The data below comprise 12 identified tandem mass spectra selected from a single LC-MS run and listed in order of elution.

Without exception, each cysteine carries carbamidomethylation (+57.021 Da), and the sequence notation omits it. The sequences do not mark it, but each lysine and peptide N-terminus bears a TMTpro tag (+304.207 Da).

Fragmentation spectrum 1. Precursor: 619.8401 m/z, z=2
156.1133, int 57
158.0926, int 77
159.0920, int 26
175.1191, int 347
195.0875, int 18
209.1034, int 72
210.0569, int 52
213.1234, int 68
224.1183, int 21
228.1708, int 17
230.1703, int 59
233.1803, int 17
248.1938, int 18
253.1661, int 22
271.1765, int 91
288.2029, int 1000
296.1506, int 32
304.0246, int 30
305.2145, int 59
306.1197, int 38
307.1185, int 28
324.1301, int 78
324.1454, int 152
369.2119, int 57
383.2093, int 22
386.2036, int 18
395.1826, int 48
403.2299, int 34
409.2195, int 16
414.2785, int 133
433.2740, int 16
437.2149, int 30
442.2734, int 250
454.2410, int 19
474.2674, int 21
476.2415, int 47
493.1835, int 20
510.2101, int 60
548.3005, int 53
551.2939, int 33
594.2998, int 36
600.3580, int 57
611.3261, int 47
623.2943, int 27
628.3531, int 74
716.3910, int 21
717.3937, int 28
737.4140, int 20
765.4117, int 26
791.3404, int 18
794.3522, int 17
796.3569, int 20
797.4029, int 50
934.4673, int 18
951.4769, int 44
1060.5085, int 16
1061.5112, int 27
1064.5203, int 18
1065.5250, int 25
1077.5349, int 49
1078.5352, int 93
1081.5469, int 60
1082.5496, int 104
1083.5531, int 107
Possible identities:
  HWHADLR (confidence 99%)
Assignments:
175.1191 y1
288.2029 y2
403.2299 y3
474.2674 y4
611.3261 y5
797.4029 y6
442.2734 b1
628.3531 b2
765.4117 b3
951.4769 b5
476.2415 b5(2+)
158.0926 y1-17
271.1765 y2-17
386.2036 y3-17
594.2998 y5-17
414.2785 a1
600.3580 a2
737.4140 a3
209.1034 HA internal
296.1506 WH-28 internal
324.1301 HAD internal
324.1454 WH internal
395.1826 WHA internal
437.2149 HADL internal
510.2101 WHAD internal
159.0920 imm W
305.2145 cleaved tag

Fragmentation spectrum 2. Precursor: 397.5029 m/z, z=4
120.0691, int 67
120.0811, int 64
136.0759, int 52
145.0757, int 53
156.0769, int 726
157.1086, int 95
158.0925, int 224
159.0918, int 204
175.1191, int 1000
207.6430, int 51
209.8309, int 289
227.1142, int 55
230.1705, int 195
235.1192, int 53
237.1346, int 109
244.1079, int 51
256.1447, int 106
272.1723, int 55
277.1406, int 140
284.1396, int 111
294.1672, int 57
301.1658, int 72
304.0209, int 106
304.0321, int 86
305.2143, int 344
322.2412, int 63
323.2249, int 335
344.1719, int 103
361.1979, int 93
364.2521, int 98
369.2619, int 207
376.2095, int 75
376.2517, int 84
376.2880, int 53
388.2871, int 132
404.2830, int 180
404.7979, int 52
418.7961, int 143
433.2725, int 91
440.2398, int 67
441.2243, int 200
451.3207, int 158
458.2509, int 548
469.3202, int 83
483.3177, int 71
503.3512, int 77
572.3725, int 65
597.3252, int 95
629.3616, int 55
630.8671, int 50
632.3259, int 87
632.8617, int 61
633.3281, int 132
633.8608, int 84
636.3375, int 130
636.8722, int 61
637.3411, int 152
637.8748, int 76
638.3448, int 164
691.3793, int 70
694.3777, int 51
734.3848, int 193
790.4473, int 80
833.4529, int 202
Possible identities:
  KVHRPWR (confidence 99%)
Assignments:
175.1191 y1
361.1979 y2
458.2509 y3
376.2095 y5(2+)
369.2619 b1(2+)
418.7961 b2(2+)
157.1086 y1-18
158.0925 y1-17
344.1719 y2-17
440.2398 y3-18
441.2243 y3-17
597.3252 y4-17
734.3848 y5-17
833.4529 y6-17
159.0918 imm W
305.2143 cleaved tag

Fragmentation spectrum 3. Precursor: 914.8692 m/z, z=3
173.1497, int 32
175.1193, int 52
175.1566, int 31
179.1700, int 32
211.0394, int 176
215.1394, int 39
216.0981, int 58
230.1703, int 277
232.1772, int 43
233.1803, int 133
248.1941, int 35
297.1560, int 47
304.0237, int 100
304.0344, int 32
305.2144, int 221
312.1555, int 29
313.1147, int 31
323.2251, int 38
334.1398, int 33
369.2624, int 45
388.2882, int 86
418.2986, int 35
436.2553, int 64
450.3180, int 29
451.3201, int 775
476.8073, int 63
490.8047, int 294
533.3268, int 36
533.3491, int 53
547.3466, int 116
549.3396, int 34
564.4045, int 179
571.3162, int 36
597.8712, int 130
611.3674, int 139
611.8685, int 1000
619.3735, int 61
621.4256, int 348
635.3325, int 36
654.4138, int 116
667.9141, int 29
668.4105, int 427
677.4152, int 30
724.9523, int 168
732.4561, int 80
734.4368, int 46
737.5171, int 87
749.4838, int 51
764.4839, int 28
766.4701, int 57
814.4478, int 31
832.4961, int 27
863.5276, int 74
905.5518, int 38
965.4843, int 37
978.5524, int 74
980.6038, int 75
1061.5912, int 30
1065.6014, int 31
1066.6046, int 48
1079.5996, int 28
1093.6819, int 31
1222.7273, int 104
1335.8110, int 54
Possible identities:
  KGGEIEILTNTDNQGIK (confidence 99%)
Assignments:
451.3201 y1
564.4045 y2
621.4256 y3
749.4838 y4
863.5276 y5
978.5524 y6
1079.5996 y7
737.5171 b1
369.2624 b1(2+)
980.6038 b4
490.8047 b4(2+)
1093.6819 b5
547.3466 b5(2+)
1222.7273 b6
611.8685 b6(2+)
1335.8110 b7
668.4105 b7(2+)
724.9523 b8(2+)
832.4961 b10(2+)
1061.5912 b14(2+)
732.4561 y4-17
766.4701 b9-18(2+)
215.1394 LT internal
216.0981 TN internal
305.2144 cleaved tag

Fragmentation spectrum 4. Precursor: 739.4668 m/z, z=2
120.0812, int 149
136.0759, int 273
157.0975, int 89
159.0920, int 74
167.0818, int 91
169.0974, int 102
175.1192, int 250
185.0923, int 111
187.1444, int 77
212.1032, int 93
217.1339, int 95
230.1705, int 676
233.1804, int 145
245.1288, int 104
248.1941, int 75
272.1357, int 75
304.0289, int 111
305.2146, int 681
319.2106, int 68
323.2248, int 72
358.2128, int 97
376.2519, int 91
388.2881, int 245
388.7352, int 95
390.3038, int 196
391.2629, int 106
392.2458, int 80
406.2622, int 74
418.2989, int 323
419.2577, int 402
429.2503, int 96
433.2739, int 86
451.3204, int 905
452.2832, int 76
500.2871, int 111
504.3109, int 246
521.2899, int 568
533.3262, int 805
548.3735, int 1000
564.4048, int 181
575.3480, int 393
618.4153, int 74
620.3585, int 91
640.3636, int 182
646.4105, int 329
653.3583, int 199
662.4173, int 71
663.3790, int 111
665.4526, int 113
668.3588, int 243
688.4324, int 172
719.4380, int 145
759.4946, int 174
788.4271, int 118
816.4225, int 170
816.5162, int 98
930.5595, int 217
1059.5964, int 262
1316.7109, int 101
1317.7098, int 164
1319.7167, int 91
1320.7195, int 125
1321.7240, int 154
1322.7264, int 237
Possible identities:
  LDLLGNPK (confidence 99%)
Assignments:
451.3204 y1
548.3735 y2
662.4173 y3
719.4380 y4
418.2989 b1
533.3262 b2
646.4105 b3
759.4946 b4
816.5162 b5
930.5595 b6
390.3038 a1
618.4153 a3
305.2146 cleaved tag

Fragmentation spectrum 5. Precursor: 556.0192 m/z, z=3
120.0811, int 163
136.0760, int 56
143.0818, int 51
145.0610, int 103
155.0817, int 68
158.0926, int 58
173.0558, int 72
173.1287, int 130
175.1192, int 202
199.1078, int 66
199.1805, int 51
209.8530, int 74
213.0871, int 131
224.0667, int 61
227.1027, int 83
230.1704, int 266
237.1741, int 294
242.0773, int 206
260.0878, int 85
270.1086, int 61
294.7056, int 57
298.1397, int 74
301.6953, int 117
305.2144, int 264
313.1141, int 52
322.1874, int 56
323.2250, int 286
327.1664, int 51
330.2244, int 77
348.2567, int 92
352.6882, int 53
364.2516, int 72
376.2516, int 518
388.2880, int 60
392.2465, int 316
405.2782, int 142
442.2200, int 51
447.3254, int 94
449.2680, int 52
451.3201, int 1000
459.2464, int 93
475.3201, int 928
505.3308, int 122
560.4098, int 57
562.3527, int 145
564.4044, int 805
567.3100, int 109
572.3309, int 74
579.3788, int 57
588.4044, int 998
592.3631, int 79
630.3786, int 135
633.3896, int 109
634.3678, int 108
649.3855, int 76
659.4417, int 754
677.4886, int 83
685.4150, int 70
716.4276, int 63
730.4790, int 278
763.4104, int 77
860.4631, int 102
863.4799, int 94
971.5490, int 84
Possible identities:
  AGLLEGGSLLK (confidence 98%)
Assignments:
451.3201 y1
564.4044 y2
677.4886 y3
376.2516 b1
659.4417 b4
971.5490 b8-18
348.2567 a1
405.2782 a2
305.2144 cleaved tag

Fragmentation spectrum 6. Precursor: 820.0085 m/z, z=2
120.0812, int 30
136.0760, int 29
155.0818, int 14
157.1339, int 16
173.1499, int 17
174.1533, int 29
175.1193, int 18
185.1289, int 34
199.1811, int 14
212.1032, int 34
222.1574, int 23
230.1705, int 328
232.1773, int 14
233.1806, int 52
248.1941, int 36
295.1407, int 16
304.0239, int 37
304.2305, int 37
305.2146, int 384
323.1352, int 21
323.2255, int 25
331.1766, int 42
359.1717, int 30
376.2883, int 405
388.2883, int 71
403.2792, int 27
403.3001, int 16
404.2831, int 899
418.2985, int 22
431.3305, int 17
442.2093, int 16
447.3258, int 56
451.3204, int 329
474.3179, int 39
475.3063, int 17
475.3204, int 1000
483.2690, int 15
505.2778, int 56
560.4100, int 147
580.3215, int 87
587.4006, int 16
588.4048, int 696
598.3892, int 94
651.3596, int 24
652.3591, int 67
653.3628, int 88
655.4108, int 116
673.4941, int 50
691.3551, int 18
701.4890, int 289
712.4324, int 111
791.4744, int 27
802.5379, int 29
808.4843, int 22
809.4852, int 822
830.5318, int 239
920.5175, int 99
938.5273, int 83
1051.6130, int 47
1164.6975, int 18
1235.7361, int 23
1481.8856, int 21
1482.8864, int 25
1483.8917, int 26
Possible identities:
  VAIIEPGGFK (confidence 99%)
Assignments:
451.3204 y1
598.3892 y2
655.4108 y3
712.4324 y4
809.4852 y5
938.5273 y6
1051.6130 y7
1164.6975 y8
1235.7361 y9
404.2831 b1
475.3204 b2
588.4048 b3
701.4890 b4
830.5318 b5
920.5175 y6-18
376.2883 a1
447.3258 a2
560.4100 a3
673.4941 a4
802.5379 a5
155.0818 PG internal
157.1339 AI-28 internal
185.1289 AI internal
212.1032 PGG internal
359.1717 PGGF internal
120.0812 imm F
305.2146 cleaved tag

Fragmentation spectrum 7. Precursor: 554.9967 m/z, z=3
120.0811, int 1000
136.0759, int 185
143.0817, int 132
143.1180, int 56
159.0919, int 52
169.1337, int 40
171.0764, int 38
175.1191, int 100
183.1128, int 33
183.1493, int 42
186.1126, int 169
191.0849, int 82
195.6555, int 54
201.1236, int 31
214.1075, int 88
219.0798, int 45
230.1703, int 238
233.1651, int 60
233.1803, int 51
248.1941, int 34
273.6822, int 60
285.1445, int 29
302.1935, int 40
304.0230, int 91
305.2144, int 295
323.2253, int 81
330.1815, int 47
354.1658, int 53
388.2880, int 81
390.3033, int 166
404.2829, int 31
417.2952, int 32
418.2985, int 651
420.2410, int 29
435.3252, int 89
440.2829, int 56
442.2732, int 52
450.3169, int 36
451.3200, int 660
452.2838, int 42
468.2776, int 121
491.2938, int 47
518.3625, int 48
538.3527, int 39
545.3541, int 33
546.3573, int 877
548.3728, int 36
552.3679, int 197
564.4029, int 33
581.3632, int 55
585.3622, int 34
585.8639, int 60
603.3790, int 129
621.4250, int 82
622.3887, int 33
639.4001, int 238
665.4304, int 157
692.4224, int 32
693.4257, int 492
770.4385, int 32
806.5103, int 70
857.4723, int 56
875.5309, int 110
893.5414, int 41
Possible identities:
  IQFLSMSTK (confidence 99%)
Assignments:
451.3200 y1
552.3679 y2
639.4001 y3
770.4385 y4
857.4723 y5
418.2985 b1
546.3573 b2
693.4257 b3
806.5103 b4
893.5414 b5
875.5309 b5-18
390.3033 a1
518.3625 a2
665.4304 a3
183.1128 LS-18 internal
191.0849 SM-28 internal
201.1236 LS internal
219.0798 SM internal
120.0811 imm F
305.2144 cleaved tag

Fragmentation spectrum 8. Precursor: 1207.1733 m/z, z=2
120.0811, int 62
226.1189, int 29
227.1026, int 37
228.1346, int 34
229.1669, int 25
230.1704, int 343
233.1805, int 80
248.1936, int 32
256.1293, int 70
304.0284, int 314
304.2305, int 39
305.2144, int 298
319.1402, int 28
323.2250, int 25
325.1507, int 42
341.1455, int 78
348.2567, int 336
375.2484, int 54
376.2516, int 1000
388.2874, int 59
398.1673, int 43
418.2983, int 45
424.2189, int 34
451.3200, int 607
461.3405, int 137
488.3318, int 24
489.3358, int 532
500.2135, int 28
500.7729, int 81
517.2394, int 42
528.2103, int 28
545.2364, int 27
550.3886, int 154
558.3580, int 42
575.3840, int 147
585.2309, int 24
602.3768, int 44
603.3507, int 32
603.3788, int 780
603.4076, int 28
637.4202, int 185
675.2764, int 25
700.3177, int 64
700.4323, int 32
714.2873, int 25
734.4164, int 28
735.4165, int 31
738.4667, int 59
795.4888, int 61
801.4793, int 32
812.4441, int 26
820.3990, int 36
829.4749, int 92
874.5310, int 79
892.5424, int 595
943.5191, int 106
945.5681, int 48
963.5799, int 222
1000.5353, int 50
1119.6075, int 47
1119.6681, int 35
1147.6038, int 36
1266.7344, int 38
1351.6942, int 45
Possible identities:
  AINPENGFFGVAPGTSVK (confidence 99%)
Assignments:
451.3200 y1
550.3886 y2
637.4202 y3
738.4667 y4
795.4888 y5
892.5424 y6
963.5799 y7
1119.6681 y9
1266.7344 y10
376.2516 b1
489.3358 b2
603.3788 b3
700.4323 b4
829.4749 b5
943.5191 b6
1000.5353 b7
1147.6038 b8
1351.6942 b10
874.5310 y6-18
945.5681 y7-18
812.4441 b5-17
348.2567 a1
461.3405 a2
575.3840 a3
801.4793 a5
1119.6075 a8
226.1189 APG internal
227.1026 PE internal
228.1346 IN internal
256.1293 PGT internal
319.1402 NGF internal
341.1455 NPE internal
398.1673 PENG internal
545.2364 PENGF internal
120.0811 imm F
305.2144 cleaved tag

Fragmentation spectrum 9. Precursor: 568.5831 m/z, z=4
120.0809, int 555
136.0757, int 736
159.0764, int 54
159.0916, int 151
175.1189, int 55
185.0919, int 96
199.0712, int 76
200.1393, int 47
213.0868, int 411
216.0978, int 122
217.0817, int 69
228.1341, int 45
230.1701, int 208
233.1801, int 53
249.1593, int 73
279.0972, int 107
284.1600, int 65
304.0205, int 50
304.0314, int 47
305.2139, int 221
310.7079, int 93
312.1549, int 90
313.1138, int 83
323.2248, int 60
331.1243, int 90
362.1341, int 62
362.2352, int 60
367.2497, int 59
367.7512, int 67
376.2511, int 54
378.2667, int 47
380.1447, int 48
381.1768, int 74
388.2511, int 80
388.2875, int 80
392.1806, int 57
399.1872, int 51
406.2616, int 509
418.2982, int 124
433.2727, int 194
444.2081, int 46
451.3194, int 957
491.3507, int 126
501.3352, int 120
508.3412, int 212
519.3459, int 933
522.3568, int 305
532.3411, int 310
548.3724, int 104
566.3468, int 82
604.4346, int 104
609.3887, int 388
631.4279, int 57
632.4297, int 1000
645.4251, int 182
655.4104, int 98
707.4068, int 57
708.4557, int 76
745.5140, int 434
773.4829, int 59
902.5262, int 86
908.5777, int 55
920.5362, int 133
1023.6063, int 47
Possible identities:
  TIILYDTNLPDVSAK (confidence 99%)
Assignments:
451.3194 y1
522.3568 y2
609.3887 y3
708.4557 y4
920.5362 y6
406.2616 b1
519.3459 b2
632.4297 b3
745.5140 b4
908.5777 b5
1023.6063 b6
902.5262 y6-18
501.3352 b2-18
378.2667 a1
491.3507 a2
604.4346 a3
159.0764 SA internal
185.0919 PD-28 internal
199.0712 DT-18 internal
200.1393 NL-28 internal
213.0868 PD internal
216.0978 TN internal
217.0817 DT internal
228.1341 NL internal
279.0972 YD internal
312.1549 PDV internal
313.1138 DTN-18 internal
331.1243 DTN internal
362.1341 YDT-18 internal
380.1447 YDT internal
392.1806 LYD internal
399.1872 PDVS internal
444.2081 DTNL internal
136.0757 imm Y
305.2139 cleaved tag

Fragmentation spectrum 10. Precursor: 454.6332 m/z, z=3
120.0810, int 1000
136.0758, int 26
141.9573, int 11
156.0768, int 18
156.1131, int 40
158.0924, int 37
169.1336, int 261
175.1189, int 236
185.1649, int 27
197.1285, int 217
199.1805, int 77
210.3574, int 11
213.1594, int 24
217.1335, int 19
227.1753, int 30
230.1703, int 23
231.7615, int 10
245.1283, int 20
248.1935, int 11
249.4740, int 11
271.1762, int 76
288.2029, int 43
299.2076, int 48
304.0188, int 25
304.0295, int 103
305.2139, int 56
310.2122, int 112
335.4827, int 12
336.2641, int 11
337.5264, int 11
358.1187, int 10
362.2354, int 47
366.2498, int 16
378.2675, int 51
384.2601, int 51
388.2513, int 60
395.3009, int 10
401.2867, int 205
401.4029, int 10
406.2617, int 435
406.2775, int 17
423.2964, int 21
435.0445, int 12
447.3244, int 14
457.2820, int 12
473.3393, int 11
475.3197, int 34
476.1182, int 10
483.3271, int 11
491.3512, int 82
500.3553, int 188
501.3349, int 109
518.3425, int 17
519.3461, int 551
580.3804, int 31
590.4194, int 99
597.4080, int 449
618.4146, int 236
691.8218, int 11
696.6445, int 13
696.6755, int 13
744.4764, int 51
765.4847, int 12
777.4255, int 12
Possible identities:
  TLVFPVLIR (confidence 99%)
Assignments:
175.1189 y1
288.2029 y2
401.2867 y3
500.3553 y4
597.4080 y5
299.2076 y5(2+)
744.4764 y6
406.2617 b1
519.3461 b2
618.4146 b3
765.4847 b4
158.0924 y1-17
271.1762 y2-17
384.2601 y3-17
483.3271 y4-17
580.3804 y5-17
501.3349 b2-18
378.2675 a1
491.3512 a2
590.4194 a3
169.1336 PV-28 internal
185.1649 LV-28 internal
197.1285 PV internal
199.1805 LI-28 internal
213.1594 LV internal
217.1335 FP-28 internal
227.1753 LI internal
245.1283 FP internal
310.2122 PVL internal
423.2964 PVLI internal
457.2820 LVFP internal
120.0810 imm F
305.2139 cleaved tag

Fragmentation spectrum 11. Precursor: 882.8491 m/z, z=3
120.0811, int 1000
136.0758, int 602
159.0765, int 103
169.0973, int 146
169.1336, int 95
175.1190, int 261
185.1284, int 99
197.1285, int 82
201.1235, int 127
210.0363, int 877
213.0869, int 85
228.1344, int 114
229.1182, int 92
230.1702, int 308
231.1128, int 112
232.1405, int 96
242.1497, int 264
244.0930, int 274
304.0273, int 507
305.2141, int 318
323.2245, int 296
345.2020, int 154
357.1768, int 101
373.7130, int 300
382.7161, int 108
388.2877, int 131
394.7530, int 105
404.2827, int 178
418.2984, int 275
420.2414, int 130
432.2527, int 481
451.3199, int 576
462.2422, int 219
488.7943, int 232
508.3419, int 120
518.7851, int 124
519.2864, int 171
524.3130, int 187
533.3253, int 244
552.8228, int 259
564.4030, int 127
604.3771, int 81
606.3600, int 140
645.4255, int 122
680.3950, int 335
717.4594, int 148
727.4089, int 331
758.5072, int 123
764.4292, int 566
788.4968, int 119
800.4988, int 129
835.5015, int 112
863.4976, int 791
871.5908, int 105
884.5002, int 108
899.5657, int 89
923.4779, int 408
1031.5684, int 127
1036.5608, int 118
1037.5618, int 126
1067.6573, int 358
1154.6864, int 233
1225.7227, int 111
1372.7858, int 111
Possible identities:
  GMLTGVIAGAVFASPAVGSILAAIR (confidence 90%)
Assignments:
175.1190 y1
800.4988 y8
899.5657 y9
1067.6573 y11
1154.6864 y12
1225.7227 y13
1372.7858 y14
606.3600 b3
764.4292 b5
863.4976 b6
835.5015 a6
228.1344 GAV internal
242.1497 IAG internal
120.0811 imm F
305.2141 cleaved tag

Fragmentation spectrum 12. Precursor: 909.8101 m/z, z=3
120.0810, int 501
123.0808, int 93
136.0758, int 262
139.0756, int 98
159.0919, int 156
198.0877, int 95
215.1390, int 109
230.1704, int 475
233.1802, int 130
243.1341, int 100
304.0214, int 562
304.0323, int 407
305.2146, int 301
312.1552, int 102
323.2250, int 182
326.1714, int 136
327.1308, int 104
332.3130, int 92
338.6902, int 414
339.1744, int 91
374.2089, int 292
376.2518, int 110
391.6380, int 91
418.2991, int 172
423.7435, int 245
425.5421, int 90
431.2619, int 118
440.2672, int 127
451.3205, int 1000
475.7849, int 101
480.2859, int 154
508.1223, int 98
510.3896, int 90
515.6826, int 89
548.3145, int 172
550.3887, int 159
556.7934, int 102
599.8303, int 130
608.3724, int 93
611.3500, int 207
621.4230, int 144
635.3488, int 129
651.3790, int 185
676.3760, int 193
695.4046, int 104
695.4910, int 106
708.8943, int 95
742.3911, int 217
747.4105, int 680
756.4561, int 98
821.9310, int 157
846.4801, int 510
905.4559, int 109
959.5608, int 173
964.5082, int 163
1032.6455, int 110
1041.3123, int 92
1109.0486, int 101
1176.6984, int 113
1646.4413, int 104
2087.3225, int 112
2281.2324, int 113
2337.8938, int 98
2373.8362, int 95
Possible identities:
  GWQAVIETNLTGTFYMCK (confidence 99%)
Assignments:
451.3205 y1
611.3500 y2
742.3911 y3
905.4559 y4
548.3145 b2
676.3760 b3
747.4105 b4
846.4801 b5
959.5608 b6
120.0810 imm F
136.0758 imm Y
159.0919 imm W
305.2146 cleaved tag

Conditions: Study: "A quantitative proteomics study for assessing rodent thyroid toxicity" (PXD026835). The sample under study is from Rattus norvegicus. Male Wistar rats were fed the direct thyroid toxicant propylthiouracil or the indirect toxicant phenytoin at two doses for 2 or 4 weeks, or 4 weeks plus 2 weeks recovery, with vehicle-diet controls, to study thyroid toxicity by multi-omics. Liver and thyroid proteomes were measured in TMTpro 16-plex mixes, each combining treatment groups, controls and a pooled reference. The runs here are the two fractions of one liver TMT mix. Recorded for this sample: strain: Wistar (RjHan:WI), male; material: liver; fraction: 1. Digestion was done with trypsin. Instrument: Q Exactive HF, HCD.